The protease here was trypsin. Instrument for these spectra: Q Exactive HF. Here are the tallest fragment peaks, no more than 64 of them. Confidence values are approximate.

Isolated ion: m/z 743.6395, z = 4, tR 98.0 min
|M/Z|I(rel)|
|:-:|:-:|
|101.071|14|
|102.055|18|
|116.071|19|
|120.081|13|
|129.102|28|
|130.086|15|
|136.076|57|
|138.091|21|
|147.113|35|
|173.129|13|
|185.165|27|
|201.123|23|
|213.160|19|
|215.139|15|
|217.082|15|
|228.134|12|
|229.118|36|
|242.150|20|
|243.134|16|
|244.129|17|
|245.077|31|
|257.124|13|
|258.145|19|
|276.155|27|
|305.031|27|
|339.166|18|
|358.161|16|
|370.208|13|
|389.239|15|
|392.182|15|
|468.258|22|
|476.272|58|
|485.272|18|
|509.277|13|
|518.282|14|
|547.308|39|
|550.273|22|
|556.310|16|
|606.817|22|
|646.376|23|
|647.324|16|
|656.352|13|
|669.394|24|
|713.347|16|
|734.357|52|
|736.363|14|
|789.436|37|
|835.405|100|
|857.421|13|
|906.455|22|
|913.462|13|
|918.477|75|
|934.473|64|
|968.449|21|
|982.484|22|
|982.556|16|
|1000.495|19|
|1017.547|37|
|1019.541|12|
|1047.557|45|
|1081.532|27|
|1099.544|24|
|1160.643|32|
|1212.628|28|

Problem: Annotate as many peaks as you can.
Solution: [(101.07, "Q immonium"), (102.06, "E immonium"), (129.10, "y1-H2O"), (130.09, "y1-NH3"), (147.11, "y1"), (173.13, "int(VT-CO)"), (185.17, "int(VL-CO)"), (201.12, "int(VT)"), (213.16, "int(VL)"), (215.14, "int(EL-CO)"), (217.08, "int(ES)"), (228.13, "int(QV)"), (229.12, "int(LD)"), (242.15, "int(IQ)"), (243.13, "int(EL)"), (244.13, "b2"), (245.08, "int(DE)"), (257.12, "int(QQ)"), (258.15, "y2-H2O"), (276.16, "y2"), (358.16, "int(LDE)"), (370.21, "int(LQQ)"), (389.24, "y3"), (485.27, "b4"), (518.28, "y4"), (556.31, "b5"), (647.32, "y5"), (669.39, "b6"), (734.36, "y6"), (835.41, "y7"), (906.46, "b16^2+"), (913.46, "b8"), (934.47, "y8"), (982.48, "b9-H2O"), (1000.50, "b9"), (1019.54, "b18^2+"), (1047.56, "y9"), (1160.64, "y10")]

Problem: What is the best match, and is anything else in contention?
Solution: DKIQALDESVDELQQVLLVTSEELEK
Est. probability: 99%

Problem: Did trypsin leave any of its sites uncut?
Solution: Missed cleavage count: 1; located after K2.

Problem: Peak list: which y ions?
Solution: y1, y2, y3, y4, y5, y6, y7, y8, y9 and y10.

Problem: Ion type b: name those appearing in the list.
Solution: b2, b4, b5, b6, b8, b9, b16 and b18.